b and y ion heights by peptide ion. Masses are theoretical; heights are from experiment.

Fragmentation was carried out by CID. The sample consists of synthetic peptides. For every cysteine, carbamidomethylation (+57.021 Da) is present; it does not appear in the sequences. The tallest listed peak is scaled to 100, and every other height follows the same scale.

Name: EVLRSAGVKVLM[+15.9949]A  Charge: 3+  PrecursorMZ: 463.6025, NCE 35
* 229.118=4 <b2>
* 237.090=34 <y2>
* 289.173=2 <y5++>
* 293.171=1 <b5++>
* 328.690=2 <b6++>
* 338.707=7 <y6++>
* 342.202=3 <b3>
* 350.174=10 <y3>
* 357.201=1 <b7++>
* 367.217=39 <y7++>
* 402.736=2 <y8++>
* 406.735=18 <b8++>
* 446.252=12 <y9++>
* 449.243=17 <y4>
* 498.303=2 <b4>
* 520.317=2 <b10++>
* 524.303=12 <y10++>
* 576.859=5 <b11++>
* 577.338=49 <y5>
* 580.845=49 <y11++>
* 585.336=3 <b5>
* 630.379=2 <y12++>
* 650.376=43 <b12++>
* 656.373=2 <b6>
* 676.406=9 <y6>
* 713.394=1 <b7>
* 733.428=100 <y7>
* 804.465=1 <y8>
* 812.462=5 <b8>
* 891.497=1 <y9>

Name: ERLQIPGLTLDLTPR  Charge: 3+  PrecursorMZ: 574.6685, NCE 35
* 175.119=1 <y1>
* 187.113=3 <y3++>
* 200.121=1 <b3++>
* 264.150=1 <b4++>
* 272.172=30 <y2>
* 286.151=1 <b2>
* 301.169=1 <y5++>
* 320.692=3 <b5++>
* 357.711=11 <y6++>
* 369.219=4 <b6++>
* 373.219=52 <y3>
* 397.730=5 <b7++>
* 399.235=4 <b3>
* 408.235=18 <y7++>
* 454.272=59 <b8++>
* 464.777=4 <y8++>
* 486.303=31 <y4>
* 493.287=1 <y9++>
* 504.795=88 <b9++>
* 527.294=12 <b4>
* 541.814=82 <y10++>
* 561.338=87 <b10++>
* 598.356=9 <y11++>
* 601.330=100 <y5>
* 618.851=45 <b11++>
* 640.378=59 <b5>
* 662.385=2 <y12++>
* 675.393=100 <b12++>
* 714.414=38 <y6>
* 718.927=1 <y13++>
* 725.917=100 <b13++>
* 737.430=3 <b6>
* 774.443=1 <b14++>
* 794.452=4 <b7>
* 815.462=32 <y7>
* 907.536=18 <b8>
* 928.546=1 <y8>
* 985.568=2 <y9>
* 1008.584=9 <b9>
* 1082.620=5 <y10>
* 1121.668=1 <b10>
* 1236.695=1 <b11>
* 1349.779=1 <b12>

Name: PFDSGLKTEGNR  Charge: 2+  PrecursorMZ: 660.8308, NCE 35
* 245.128=13 <b2>
* 289.162=2 <y2>
* 346.183=37 <y3>
* 352.688=1 <y6++>
* 360.155=58 <b3>
* 373.198=2 <b7++>
* 409.230=2 <y7++>
* 437.741=3 <y8++>
* 447.187=13 <b4>
* 475.226=30 <y4>
* 481.257=66 <y9++>
* 488.243=1 <b9++>
* 504.209=11 <b5>
* 538.770=81 <y10++>
* 576.274=100 <y5>
* 612.304=67 <y11++>
* 617.293=59 <b6>
* 704.369=75 <y6>
* 745.388=30 <b7>
* 817.453=23 <y7>
* 846.436=8 <b8>
* 874.474=45 <y8>
* 961.506=77 <y9>
* 975.478=33 <b9>
* 1032.500=3 <b10>
* 1076.533=56 <y10>
* 1146.543=9 <b11>
* 1223.601=7 <y11>

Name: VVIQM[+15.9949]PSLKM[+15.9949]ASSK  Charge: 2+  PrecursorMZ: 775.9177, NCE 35
* 234.145=2 <y2>
* 312.228=9 <b3>
* 321.177=2 <y3>
* 392.214=9 <y4>
* 434.234=2 <y8++>
* 440.287=10 <b4>
* 506.797=3 <b9++>
* 539.249=12 <y5>
* 556.278=29 <y10++>
* 580.314=5 <b10++>
* 587.322=25 <b5>
* 620.307=14 <y11++>
* 659.349=6 <b12++>
* 667.344=17 <y6>
* 676.849=60 <y12++>
* 684.375=8 <b6>
* 702.865=20 <b13++>
* 726.383=14 <y13++>
* 780.428=1 <y7>
* 867.460=5 <y8>
* 884.491=13 <b8>
* 964.513=100 <y9>
* 1012.586=2 <b9>
* 1111.549=41 <y10>
* 1159.621=4 <b10>
* 1230.658=3 <b11>
* 1239.607=8 <y11>
* 1317.691=3 <b12>
* 1352.691=6 <y12>
* 1404.723=4 <b13>
* 1451.760=1 <y13>

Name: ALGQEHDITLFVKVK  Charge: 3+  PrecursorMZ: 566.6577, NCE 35
* 185.128=3 <b2>
* 237.176=1 <y4++>
* 242.150=1 <b3>
* 246.181=1 <y2>
* 310.710=2 <y5++>
* 318.659=1 <b6++>
* 367.252=3 <y6++>
* 370.208=1 <b4>
* 374.276=2 <y3>
* 376.172=1 <b7++>
* 417.776=3 <y7++>
* 432.714=1 <b8++>
* 473.345=6 <y4>
* 474.318=7 <y8++>
* 483.238=2 <b9++>
* 499.251=5 <b5>
* 531.832=2 <y9++>
* 600.361=3 <y10++>
* 613.314=1 <b11++>
* 620.413=15 <y5>
* 636.310=1 <b6>
* 664.882=3 <y11++>
* 726.896=1 <b13++>
* 728.912=3 <y12++>
* 733.497=5 <y6>
* 751.337=2 <b7>
* 757.422=100 <y13++>
* 776.430=5 <b14++>
* 813.964=3 <y14++>
* 834.545=3 <y7>
* 864.421=2 <b8>
* 947.629=2 <y8>
* 965.469=3 <b9>
* 1062.656=1 <y9>
* 1078.553=1 <b10>
* 1199.715=1 <y10>
* 1225.621=1 <b11>
* 1324.690=1 <b12>
* 1328.757=1 <y11>

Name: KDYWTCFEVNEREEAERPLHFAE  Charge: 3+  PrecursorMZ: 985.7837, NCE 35
* 297.140=1 <b4++>
* 357.184=1 <y6++>
* 366.166=1 <y3>
* 407.193=2 <b3>
* 435.235=1 <y7++>
* 501.213=1 <b7++>
* 503.225=2 <y4>
* 535.275=1 <y9++>
* 593.272=4 <b4>
* 599.796=1 <y10++>
* 615.268=1 <b9++>
* 616.309=1 <y5>
* 664.318=1 <y11++>
* 672.290=1 <b10++>
* 694.320=2 <b5>
* 713.362=4 <y6>
* 736.811=1 <b11++>
* 742.368=12 <y12++>
* 806.889=3 <y13++>
* 814.862=2 <b12++>
* 854.350=5 <b6>
* 863.911=25 <y14++>
* 869.463=12 <y7>
* 879.383=5 <b13++>
* 913.445=37 <y15++>
* 943.904=9 <b14++>
* 977.966=2 <y16++>
* 979.423=1 <b15++>
* 998.505=1 <y8>
* 1001.419=2 <b7>
* 1043.944=5 <b16++>
* 1051.500=22 <y17++>
* 1069.542=9 <y9>
* 1121.995=10 <b17++>
* 1130.461=4 <b8>
* 1131.516=48 <y18++>
* 1170.521=1 <b18++>
* 1182.040=100 <y19++>
* 1198.585=3 <y10>
* 1227.063=3 <b19++>
* 1229.530=3 <b9>
* 1275.079=64 <y20++>
* 1295.593=9 <b20++>
* 1327.628=3 <y11>
* 1343.573=1 <b10>
* 1356.611=73 <y21++>
* 1369.127=1 <b21++>
* 1414.125=73 <y22++>
* 1472.615=2 <b11>
* 1483.729=2 <y12>
* 1612.771=1 <y13>
* 1628.716=1 <b12>
* 1726.814=1 <y14>
* 1757.759=1 <b13>
* 1825.883=1 <y15>
* 1886.801=1 <b14>
* 1957.839=1 <b15>

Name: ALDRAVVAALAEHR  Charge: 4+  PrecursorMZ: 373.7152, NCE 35
* 156.593=1 <y2++>
* 171.424=1 <y4+++>
* 175.119=1 <y1>
* 185.128=4 <b2>
* 209.119=1 <y5+++>
* 221.114=1 <y3++>
* 228.632=1 <b4++>
* 256.477=3 <y7+++>
* 256.632=3 <y4++>
* 264.150=1 <b5++>
* 289.500=9 <y8+++>
* 300.155=5 <b3>
* 312.178=1 <y2>
* 313.685=7 <b6++>
* 322.522=1 <y9+++>
* 346.201=2 <y10+++>
* 348.693=4 <y6++>
* 363.219=2 <b7++>
* 384.212=14 <y7++>
* 398.235=2 <y11+++>
* 398.737=2 <b8++>
* 434.256=30 <b9++>
* 436.577=100 <y12+++>
* 439.914=2 <b13+++>
* 441.220=2 <y3>
* 456.257=1 <b4>
* 474.272=15 <y13+++>
* 483.280=2 <y9++>
* 490.798=1 <b10++>
* 512.258=3 <y4>
* 526.317=1 <b11++>
* 527.294=1 <b5>
* 590.838=1 <b12++>
* 625.342=1 <y5>
* 626.362=5 <b6>
* 654.363=1 <y12++>
* 659.367=1 <b13++>
* 696.379=1 <y6>
* 725.430=1 <b7>
* 767.416=1 <y7>
* 796.468=1 <b8>
* 866.484=1 <y8>
* 867.505=1 <b9>
* 980.589=1 <b10>

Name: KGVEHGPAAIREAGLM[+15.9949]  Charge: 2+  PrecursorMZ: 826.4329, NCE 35
* 279.137=1 <y2>
* 285.192=4 <b3>
* 336.159=2 <y3>
* 407.196=3 <y4>
* 414.235=18 <b4>
* 424.225=1 <b9++>
* 438.734=1 <y8++>
* 474.253=2 <y9++>
* 522.779=1 <y10++>
* 536.238=2 <y5>
* 551.290=59 <y11++>
* 551.294=59 <b5>
* 558.817=2 <b11++>
* 608.315=23 <b6>
* 619.819=13 <y12++>
* 623.339=12 <b12++>
* 658.857=26 <b13++>
* 684.340=7 <y13++>
* 687.368=17 <b14++>
* 692.340=18 <y6>
* 705.368=1 <b7>
* 733.875=7 <y14++>
* 743.910=95 <b15++>
* 762.385=100 <y15++>
* 776.405=12 <b8>
* 805.424=33 <y7>
* 847.442=14 <b9>
* 876.461=10 <y8>
* 947.498=3 <y9>
* 960.526=20 <b10>
* 1044.551=59 <y10>
* 1101.572=90 <y11>
* 1116.627=7 <b11>
* 1238.631=45 <y12>
* 1245.670=6 <b12>
* 1316.707=3 <b13>
* 1367.674=6 <y13>
* 1373.728=2 <b14>
* 1486.812=11 <b15>
* 1523.763=1 <y15>

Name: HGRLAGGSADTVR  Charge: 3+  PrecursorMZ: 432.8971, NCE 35
* 175.119=28 <y1>
* 176.098=3 <b3++>
* 188.121=1 <y3++>
* 195.088=4 <b2>
* 232.640=2 <b4++>
* 268.159=4 <b5++>
* 274.187=5 <y2>
* 296.669=4 <b6++>
* 325.180=8 <b7++>
* 351.189=3 <b3>
* 353.180=3 <y7++>
* 368.696=18 <b8++>
* 375.235=39 <y3>
* 404.215=9 <b9++>
* 461.728=62 <b10++>
* 464.273=2 <b4>
* 490.262=29 <y4>
* 512.252=19 <b11++>
* 535.310=10 <b5>
* 551.802=9 <y11++>
* 561.299=20 <y5>
* 561.786=20 <b12++>
* 580.313=100 <y12++>
* 592.331=7 <b6>
* 648.331=3 <y6>
* 649.353=5 <b7>
* 705.353=4 <y7>
* 736.385=2 <b8>
* 762.374=7 <y8>
* 807.422=1 <b9>
* 833.411=2 <y9>
* 922.449=1 <b10>
* 946.495=1 <y10>
* 1023.497=1 <b11>

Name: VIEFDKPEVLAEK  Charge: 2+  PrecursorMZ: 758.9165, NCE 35
* 213.160=1 <b2>
* 276.155=4 <y2>
* 342.202=13 <b3>
* 347.193=11 <y3>
* 393.224=1 <y7++>
* 415.226=1 <b7++>
* 457.271=8 <y8++>
* 460.277=13 <y4>
* 479.748=1 <b8++>
* 489.271=5 <b4>
* 514.785=2 <y9++>
* 529.282=1 <b9++>
* 559.345=14 <y5>
* 585.824=1 <b10++>
* 588.319=37 <y10++>
* 604.298=17 <b5>
* 621.342=1 <b11++>
* 652.840=88 <y11++>
* 685.864=2 <b12++>
* 688.388=3 <y6>
* 709.382=39 <y12++>
* 732.393=7 <b6>
* 785.440=100 <y7>
* 829.445=4 <b7>
* 913.535=52 <y8>
* 958.488=11 <b8>
* 1028.562=39 <y9>
* 1057.556=12 <b9>
* 1170.641=13 <b10>
* 1175.631=34 <y10>
* 1241.678=13 <b11>
* 1304.673=33 <y11>
* 1370.720=15 <b12>
* 1417.757=1 <y12>